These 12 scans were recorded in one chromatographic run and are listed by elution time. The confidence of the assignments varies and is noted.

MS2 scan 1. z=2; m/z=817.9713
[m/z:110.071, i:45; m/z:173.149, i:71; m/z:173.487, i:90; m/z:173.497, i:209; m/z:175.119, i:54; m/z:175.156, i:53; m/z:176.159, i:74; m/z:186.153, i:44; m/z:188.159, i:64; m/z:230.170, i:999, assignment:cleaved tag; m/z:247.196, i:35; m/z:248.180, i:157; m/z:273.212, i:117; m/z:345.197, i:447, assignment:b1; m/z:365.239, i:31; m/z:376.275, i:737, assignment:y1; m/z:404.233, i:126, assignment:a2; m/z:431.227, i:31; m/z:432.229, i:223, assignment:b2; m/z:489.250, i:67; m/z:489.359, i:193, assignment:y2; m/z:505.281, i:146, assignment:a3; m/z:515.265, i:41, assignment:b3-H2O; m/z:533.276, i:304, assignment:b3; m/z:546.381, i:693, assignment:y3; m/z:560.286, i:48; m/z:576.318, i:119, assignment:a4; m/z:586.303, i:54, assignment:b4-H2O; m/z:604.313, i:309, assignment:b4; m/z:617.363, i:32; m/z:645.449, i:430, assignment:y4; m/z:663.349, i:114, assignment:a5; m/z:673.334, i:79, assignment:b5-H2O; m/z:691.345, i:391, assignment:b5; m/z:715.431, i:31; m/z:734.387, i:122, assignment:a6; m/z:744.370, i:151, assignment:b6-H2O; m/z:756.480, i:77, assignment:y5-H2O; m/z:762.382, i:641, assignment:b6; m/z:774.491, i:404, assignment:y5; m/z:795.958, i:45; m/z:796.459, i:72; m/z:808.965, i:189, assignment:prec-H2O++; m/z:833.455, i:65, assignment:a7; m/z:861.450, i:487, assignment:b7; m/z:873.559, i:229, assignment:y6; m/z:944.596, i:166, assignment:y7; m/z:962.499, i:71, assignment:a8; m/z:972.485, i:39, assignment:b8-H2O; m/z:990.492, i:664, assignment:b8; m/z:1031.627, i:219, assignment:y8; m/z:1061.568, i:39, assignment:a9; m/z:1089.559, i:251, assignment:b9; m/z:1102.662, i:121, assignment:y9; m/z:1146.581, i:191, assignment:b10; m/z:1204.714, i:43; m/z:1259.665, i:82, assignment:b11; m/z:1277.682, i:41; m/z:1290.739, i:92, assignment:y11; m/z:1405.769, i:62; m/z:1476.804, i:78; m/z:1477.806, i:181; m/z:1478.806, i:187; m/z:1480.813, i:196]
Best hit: [TMT6plex]-DSTASAVEVGLK[TMT6plex] (almost certain, 99%)
Modifications: a TMT 6/10/11-plex tag on the N-terminus and a TMT 6/10/11-plex tag on K12; Order taken from the database: none

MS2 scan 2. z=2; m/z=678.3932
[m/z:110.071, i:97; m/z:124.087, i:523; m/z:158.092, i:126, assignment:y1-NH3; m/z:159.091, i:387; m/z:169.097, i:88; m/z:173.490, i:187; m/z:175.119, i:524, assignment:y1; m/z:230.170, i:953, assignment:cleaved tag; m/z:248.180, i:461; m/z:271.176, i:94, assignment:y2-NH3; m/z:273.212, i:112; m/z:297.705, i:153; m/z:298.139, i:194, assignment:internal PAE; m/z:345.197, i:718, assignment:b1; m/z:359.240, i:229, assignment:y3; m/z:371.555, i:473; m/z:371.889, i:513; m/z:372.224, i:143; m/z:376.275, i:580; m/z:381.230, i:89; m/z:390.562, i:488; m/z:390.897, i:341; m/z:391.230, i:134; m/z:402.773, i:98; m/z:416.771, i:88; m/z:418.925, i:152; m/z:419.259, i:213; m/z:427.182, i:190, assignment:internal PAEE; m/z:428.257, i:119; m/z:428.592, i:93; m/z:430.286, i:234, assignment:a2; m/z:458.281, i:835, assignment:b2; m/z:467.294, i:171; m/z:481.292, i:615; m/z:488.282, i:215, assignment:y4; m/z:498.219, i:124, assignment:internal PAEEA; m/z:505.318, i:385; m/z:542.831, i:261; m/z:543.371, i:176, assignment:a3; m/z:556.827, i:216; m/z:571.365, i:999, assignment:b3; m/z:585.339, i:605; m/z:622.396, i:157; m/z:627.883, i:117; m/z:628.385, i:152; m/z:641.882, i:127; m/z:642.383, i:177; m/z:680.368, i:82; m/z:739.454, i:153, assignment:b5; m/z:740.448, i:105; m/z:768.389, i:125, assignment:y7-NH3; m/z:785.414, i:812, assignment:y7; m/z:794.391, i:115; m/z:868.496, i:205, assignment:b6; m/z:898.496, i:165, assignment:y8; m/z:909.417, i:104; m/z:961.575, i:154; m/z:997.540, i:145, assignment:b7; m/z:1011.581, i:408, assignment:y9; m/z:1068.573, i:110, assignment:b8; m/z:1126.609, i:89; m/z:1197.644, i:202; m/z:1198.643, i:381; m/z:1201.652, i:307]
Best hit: [TMT6plex]-DLIPAEEALR (almost certain, 99%)
Modifications: a TMT 6/10/11-plex tag on the N-terminus; Order taken from the database: P4-A5

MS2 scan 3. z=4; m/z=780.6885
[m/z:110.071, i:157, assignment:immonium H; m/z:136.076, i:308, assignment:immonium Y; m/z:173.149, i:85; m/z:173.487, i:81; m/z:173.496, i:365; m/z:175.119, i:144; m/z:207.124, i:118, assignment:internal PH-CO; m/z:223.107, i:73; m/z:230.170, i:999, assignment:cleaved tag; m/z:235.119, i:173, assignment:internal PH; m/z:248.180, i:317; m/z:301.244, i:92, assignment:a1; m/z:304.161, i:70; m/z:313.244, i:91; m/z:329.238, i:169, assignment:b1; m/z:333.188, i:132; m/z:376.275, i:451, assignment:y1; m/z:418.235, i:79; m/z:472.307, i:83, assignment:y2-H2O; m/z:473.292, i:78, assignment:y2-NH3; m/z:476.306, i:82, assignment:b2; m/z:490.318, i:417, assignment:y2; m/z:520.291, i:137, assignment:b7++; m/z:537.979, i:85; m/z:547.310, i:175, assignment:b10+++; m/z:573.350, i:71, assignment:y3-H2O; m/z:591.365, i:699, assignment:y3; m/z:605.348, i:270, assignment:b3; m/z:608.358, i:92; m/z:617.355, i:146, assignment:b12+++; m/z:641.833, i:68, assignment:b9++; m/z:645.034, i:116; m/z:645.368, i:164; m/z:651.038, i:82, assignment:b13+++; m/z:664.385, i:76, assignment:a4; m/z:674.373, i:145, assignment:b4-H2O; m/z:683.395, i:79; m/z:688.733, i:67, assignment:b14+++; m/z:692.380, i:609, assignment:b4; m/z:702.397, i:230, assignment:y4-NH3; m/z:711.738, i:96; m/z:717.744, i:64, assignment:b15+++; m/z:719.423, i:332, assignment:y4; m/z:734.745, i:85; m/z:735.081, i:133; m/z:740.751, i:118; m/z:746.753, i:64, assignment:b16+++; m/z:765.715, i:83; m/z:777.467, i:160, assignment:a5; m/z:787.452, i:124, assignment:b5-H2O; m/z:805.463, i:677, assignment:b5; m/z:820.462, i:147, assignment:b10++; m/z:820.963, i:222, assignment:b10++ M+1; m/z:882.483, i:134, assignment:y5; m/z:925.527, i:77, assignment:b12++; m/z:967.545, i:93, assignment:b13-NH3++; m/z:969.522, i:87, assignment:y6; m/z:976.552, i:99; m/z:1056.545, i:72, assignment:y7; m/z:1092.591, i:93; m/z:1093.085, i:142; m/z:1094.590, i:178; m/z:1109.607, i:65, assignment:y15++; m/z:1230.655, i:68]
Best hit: [TMT6plex]-VFESLPHENK[TMT6plex]PLTLSSYQTNK[TMT6plex] (almost certain, 99%)
Modifications: a TMT 6/10/11-plex tag on the N-terminus, a TMT 6/10/11-plex tag on K10 and a TMT 6/10/11-plex tag on K21; Order taken from the database: E8-N9, P11-L12

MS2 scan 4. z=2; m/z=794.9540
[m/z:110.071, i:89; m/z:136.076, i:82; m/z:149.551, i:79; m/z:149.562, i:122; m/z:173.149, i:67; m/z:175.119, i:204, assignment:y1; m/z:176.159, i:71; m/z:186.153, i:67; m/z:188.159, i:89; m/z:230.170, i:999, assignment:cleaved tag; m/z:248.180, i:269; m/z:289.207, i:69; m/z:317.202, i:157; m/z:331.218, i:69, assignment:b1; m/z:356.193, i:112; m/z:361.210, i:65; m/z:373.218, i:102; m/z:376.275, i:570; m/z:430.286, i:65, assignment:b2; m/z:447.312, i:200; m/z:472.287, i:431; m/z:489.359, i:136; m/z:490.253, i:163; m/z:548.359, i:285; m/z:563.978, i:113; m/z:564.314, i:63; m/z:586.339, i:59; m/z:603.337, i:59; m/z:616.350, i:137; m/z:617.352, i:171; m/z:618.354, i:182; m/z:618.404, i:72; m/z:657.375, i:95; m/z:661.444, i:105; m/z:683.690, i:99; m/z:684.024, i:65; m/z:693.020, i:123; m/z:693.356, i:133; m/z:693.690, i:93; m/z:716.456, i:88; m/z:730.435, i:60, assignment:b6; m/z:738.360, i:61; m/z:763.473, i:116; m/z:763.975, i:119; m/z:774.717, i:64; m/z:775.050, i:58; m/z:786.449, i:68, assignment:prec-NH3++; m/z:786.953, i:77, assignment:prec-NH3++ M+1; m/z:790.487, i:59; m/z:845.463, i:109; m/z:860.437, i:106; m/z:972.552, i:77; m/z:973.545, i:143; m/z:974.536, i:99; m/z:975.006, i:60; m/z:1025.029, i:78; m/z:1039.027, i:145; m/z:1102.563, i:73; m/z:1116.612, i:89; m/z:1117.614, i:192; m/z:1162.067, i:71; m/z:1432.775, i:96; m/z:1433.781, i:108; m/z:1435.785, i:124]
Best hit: [TMT6plex]-TVASAATANEIRR (highly likely, 90%)
Modifications: a TMT 6/10/11-plex tag on the N-terminus; Order taken from the database: A3-A6, T7-R12

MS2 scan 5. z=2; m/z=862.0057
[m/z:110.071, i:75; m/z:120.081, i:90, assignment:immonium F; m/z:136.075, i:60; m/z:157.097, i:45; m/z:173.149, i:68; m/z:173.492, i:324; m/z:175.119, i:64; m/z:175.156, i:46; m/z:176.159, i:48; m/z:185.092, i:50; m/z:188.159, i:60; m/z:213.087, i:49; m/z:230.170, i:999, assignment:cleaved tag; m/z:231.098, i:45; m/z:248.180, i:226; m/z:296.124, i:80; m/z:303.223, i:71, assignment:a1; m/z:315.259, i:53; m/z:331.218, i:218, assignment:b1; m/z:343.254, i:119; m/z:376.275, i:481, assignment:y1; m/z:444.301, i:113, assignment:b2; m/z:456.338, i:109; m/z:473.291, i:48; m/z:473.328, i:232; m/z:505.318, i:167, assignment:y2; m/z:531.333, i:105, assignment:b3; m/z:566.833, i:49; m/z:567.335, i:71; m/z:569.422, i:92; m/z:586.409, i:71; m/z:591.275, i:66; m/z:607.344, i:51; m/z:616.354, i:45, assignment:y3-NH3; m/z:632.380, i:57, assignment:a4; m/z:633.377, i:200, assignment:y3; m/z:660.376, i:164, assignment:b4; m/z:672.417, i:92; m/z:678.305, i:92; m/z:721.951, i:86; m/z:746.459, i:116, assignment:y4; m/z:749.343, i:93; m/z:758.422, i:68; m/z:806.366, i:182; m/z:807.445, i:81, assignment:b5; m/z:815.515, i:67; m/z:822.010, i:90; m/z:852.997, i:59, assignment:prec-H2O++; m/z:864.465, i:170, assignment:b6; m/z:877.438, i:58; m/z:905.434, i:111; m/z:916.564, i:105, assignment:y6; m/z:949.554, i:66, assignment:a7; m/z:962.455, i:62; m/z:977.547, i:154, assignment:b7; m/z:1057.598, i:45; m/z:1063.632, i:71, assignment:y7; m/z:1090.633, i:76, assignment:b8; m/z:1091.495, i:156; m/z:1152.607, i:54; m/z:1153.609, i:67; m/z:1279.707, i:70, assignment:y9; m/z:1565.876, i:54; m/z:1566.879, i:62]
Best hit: [TMT6plex]-TLSEFGLIQEK[TMT6plex] (almost certain, 99%)
Modifications: a TMT 6/10/11-plex tag on the N-terminus and a TMT 6/10/11-plex tag on K11; Order taken from the database: none
Probably co-isolated: [TMT6plex]-C[Carbamidomethyl]SNSAGVGEPSEATEVTVVGDK[TMT6plex]LDIPK[TMT6plex]/4 at m/z 862.46, with y2 473.33, y3 586.41, b3 591.28, b4 678.31, b5 749.34, b6 806.37, b7 905.43, b8 962.46, b9 1091.50

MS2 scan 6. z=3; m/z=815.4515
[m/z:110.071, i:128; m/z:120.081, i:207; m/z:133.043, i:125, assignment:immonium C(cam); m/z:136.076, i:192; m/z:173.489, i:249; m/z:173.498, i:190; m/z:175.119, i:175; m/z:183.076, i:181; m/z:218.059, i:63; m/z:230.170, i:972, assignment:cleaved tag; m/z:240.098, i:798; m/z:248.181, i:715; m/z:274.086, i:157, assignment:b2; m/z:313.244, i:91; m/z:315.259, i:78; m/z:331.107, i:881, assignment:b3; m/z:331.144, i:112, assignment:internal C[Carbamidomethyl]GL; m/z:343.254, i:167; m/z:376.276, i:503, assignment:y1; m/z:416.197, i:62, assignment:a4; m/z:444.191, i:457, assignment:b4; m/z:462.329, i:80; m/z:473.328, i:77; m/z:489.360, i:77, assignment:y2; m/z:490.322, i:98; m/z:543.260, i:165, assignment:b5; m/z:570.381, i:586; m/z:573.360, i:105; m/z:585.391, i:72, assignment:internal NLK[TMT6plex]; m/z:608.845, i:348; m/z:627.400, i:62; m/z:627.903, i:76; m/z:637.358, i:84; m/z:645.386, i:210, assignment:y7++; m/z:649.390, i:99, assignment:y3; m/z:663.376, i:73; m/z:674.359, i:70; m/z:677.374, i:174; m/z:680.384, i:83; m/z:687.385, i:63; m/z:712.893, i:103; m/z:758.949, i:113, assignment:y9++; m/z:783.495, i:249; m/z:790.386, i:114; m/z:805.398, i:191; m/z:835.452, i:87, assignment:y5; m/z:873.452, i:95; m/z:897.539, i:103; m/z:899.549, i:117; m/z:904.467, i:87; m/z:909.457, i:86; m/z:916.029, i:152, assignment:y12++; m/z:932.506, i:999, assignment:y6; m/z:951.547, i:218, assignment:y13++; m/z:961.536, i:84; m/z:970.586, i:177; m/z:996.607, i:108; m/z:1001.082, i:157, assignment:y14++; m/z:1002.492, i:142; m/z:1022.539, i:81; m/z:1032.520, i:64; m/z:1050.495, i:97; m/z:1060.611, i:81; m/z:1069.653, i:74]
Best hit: [Acetyl]-AC[Carbamidomethyl]GLVASNLNLK[TMT6plex]PGEC[Carbamidomethyl]LK[TMT6plex] (almost certain, 99%)
Modifications: acetylation on the N-terminus, carbamidomethylation on C2, a TMT 6/10/11-plex tag on K12, carbamidomethylation on C16 and a TMT 6/10/11-plex tag on K18; Order taken from the database: A1-C2, S7-L9, N10-L11, G14-E15
Probably co-isolated: [TMT6plex]-LFM[Oxidation]PNLVPPK[TMT6plex]/2 at m/z 815.49, with y2 473.33, b2 490.32, y3 570.38, b3 637.36, b6 961.54, b7 1060.61

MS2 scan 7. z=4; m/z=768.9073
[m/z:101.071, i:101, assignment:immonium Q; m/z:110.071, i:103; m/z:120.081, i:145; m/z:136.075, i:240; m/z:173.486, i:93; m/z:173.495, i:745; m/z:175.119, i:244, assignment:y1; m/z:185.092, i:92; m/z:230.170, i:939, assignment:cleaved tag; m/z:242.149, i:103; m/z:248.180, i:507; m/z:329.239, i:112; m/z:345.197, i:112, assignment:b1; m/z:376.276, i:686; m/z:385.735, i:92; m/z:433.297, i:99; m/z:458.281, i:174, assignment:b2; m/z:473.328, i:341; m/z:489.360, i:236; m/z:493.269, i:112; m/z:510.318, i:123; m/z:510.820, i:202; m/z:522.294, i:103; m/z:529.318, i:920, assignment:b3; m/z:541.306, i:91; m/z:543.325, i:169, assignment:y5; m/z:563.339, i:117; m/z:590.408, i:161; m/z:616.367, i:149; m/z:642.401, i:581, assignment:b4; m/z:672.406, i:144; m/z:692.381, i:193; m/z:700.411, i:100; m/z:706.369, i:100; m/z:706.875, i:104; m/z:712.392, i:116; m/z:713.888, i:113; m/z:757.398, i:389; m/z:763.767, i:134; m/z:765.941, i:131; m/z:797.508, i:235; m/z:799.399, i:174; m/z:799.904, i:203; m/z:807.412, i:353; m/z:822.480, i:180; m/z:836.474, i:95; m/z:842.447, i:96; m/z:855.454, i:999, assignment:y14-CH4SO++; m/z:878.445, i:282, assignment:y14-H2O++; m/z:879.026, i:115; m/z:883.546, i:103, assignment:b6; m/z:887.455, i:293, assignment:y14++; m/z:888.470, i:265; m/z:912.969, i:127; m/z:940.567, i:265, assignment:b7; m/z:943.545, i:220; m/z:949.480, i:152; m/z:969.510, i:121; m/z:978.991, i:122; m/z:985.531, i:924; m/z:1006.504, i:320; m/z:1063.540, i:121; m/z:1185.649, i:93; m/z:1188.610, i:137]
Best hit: [TMT6plex]-DLAIQLGMLDPAEK[TMT6plex]DEQGM[Oxidation]PVTAR (highly likely, 85%)
Modifications: a TMT 6/10/11-plex tag on the N-terminus, a TMT 6/10/11-plex tag on K14 and oxidation on M19; Order taken from the database: Q5-L6, M8-D10, P11-M19, P20-A23

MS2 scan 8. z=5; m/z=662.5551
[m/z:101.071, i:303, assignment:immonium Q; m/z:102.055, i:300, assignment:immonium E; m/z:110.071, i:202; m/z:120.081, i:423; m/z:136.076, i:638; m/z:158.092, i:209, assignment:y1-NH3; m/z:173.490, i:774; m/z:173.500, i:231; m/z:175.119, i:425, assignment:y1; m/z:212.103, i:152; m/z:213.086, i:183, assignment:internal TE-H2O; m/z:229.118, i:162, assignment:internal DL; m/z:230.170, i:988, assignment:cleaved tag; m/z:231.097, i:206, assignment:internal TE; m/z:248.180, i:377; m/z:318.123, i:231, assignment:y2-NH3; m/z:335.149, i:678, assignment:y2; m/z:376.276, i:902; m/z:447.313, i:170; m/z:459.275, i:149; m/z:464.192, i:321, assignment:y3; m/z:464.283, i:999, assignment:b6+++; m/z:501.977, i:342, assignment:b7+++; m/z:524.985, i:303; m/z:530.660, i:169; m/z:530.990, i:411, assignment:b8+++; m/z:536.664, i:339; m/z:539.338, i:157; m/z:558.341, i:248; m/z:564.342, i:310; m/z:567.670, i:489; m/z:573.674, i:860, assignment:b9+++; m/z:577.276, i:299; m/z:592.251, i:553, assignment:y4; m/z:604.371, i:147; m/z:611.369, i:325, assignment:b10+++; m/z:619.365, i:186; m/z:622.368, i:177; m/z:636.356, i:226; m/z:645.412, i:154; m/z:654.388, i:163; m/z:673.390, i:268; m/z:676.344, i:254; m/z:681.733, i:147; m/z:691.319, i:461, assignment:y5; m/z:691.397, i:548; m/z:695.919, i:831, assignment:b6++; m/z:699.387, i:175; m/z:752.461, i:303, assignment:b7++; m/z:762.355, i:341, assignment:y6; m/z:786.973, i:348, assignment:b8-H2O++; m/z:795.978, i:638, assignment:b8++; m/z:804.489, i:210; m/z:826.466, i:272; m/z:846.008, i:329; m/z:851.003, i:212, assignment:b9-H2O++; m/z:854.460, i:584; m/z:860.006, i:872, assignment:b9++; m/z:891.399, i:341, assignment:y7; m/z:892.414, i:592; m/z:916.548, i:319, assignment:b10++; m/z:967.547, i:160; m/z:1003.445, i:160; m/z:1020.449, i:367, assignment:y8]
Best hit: [TMT6plex]-K[TMT6plex]K[TMT6plex]MEADLSQLQTEVEEAVQEC[Carbamidomethyl]R (almost certain, 99%)
Modifications: a TMT 6/10/11-plex tag on the N-terminus, a TMT 6/10/11-plex tag on K1, a TMT 6/10/11-plex tag on K2 and carbamidomethylation on C21; Order taken from the database: K1-D6, Q11-V14

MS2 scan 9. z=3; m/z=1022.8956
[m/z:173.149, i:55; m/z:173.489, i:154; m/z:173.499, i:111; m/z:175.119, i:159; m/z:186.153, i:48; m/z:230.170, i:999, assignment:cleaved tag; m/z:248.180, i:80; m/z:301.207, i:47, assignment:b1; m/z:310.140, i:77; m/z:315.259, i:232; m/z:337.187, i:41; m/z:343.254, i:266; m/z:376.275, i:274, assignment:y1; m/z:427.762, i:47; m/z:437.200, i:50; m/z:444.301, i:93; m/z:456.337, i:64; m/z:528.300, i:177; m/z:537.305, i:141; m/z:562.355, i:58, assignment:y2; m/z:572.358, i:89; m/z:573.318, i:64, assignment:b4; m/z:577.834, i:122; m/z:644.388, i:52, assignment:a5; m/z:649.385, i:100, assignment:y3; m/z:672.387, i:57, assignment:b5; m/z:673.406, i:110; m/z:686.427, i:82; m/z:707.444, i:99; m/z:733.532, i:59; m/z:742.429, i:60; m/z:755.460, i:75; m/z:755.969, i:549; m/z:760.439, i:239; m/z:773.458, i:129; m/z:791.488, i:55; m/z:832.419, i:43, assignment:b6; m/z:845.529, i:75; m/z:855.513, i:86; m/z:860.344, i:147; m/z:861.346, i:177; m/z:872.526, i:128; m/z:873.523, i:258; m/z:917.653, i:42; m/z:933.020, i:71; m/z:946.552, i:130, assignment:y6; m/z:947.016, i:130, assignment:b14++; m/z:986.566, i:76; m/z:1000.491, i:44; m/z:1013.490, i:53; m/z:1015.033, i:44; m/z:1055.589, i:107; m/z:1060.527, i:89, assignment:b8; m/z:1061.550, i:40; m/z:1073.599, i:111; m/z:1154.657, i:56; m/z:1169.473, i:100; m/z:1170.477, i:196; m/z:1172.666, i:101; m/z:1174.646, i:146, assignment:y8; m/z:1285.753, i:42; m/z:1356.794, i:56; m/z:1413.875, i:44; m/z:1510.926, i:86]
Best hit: [TMT6plex]-AGTNVC[Carbamidomethyl]LDATVFGK[TMT6plex]PMPTVSWK[TMT6plex] (highly likely, 90%)
Modifications: a TMT 6/10/11-plex tag on the N-terminus, carbamidomethylation on C6, a TMT 6/10/11-plex tag on K14 and a TMT 6/10/11-plex tag on K22; Order taken from the database: G2-N4, L7-D8, A9-K14, P15-M16, P17-V19
Probably co-isolated: [TMT6plex]-LLTESVNSVIAQAPPAAQEALK[TMT6plex]K[TMT6plex]/3 at m/z 1022.61, with b2 456.34, b4 686.43, y2 733.53, b5 773.46, b6 872.53, y4 917.65, b7 986.57, b8 1073.60, b9 1172.67, b10 1285.75, b11 1356.79, y9 1413.88, y10 1510.93

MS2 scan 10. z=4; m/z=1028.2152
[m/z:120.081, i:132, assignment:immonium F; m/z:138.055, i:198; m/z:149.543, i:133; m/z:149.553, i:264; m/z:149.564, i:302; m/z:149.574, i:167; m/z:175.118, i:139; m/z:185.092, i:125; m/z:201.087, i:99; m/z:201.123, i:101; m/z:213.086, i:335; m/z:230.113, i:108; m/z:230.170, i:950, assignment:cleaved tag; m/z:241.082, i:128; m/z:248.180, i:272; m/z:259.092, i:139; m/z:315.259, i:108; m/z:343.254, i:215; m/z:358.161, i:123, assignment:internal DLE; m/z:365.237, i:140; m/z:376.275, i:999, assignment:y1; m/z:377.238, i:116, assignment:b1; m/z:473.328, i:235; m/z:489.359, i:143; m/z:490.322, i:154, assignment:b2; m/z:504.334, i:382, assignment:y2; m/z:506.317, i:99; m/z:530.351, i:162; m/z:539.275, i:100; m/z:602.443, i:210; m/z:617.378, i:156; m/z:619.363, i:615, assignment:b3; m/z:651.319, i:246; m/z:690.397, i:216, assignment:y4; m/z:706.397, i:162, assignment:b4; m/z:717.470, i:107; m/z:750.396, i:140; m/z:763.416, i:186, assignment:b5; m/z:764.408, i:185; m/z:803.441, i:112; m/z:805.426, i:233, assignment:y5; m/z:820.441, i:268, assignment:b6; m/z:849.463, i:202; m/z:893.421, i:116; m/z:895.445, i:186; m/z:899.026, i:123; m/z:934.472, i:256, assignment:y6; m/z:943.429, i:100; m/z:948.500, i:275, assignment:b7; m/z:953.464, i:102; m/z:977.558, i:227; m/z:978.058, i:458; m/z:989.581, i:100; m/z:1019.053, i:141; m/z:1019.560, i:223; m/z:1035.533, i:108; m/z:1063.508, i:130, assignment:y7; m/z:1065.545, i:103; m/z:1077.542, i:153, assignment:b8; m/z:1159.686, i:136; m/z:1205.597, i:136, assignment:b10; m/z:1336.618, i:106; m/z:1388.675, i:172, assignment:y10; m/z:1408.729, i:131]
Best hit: [TMT6plex]-FLESGGQEGAGGDDDLEDLEEAEEPDLEEDADQK[TMT6plex] (highly likely, 90%)
Modifications: a TMT 6/10/11-plex tag on the N-terminus and a TMT 6/10/11-plex tag on K34; Order taken from the database: G9-A10, G11-E24, P25-L27, A31-D32

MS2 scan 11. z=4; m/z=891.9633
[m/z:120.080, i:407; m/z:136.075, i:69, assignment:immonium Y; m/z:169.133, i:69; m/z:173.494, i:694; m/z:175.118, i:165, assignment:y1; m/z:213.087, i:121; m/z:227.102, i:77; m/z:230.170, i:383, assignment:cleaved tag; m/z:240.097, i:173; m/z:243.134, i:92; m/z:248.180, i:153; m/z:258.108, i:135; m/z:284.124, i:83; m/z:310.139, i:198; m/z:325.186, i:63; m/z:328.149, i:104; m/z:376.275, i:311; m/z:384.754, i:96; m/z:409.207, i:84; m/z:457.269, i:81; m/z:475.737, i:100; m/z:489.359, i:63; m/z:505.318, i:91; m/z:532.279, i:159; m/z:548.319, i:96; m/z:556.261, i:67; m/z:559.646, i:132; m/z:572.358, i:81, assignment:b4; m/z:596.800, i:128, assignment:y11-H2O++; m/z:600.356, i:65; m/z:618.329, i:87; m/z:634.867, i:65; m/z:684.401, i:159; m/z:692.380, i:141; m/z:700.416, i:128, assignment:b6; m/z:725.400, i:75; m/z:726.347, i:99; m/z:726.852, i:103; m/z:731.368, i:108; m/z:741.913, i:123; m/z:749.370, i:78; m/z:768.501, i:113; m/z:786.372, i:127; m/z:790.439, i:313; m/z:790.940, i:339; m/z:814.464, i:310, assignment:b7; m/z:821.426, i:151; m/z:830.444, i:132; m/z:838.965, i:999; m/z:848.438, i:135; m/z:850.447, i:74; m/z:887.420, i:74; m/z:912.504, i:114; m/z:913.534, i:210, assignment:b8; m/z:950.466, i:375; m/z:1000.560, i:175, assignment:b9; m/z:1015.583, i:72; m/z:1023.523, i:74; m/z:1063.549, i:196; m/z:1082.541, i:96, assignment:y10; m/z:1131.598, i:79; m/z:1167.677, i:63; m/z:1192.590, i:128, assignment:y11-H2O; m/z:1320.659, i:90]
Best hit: [TMT6plex]-AALSAGNVSPETIDSVIVGNVMQSSSDAIYLAR (about even, 60%)

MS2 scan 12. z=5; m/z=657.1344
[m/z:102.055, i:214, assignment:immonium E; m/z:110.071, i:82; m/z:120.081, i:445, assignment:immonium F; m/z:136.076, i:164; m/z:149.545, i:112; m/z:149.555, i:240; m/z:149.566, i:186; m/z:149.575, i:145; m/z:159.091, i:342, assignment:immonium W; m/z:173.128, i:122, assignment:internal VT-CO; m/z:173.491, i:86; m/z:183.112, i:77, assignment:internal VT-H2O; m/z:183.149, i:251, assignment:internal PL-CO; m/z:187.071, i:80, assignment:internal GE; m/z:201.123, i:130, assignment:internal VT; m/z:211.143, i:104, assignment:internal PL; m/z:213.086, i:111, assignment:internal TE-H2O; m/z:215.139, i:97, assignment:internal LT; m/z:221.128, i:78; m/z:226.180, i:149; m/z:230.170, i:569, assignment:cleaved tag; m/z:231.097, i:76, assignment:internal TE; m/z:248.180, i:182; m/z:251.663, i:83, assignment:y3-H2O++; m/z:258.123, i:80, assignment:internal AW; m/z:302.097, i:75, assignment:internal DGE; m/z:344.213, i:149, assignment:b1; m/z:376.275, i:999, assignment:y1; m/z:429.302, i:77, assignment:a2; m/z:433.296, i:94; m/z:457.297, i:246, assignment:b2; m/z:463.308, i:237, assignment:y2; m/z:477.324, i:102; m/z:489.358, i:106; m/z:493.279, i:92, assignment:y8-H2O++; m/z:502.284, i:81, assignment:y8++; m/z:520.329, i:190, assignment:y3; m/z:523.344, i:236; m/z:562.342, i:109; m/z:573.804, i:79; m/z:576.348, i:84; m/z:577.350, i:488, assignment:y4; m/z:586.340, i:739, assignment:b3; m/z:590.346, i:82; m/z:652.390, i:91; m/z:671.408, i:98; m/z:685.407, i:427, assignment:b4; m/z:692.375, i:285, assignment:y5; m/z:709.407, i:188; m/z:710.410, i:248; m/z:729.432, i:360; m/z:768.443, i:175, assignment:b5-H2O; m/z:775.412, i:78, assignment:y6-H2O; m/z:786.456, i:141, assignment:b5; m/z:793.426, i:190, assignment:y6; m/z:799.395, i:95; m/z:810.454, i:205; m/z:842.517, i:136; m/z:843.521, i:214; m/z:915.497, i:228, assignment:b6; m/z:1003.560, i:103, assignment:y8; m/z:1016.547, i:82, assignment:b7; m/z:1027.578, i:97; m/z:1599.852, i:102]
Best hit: [TMT6plex]-NLEVTETFDGEVSLAWEEPLTDGGSK[TMT6plex] (almost certain, 99%)
Modifications: a TMT 6/10/11-plex tag on the N-terminus and a TMT 6/10/11-plex tag on K26; Order taken from the database: F8-E18, P19-L20
Probably co-isolated: [TMT6plex]-LSVEALNSLTGEFK[TMT6plex]/3 at m/z 656.05, with y2 523.34, y3 652.39, y4 709.41, b5 729.43, y5 810.45, b6 842.52

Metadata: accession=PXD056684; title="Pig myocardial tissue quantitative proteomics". This one is from Sus scrofa domesticus. Experimental condition: strain: Large White; material: myocardial tissue. Digest: trypsin. Measured on Orbitrap Fusion (HCD).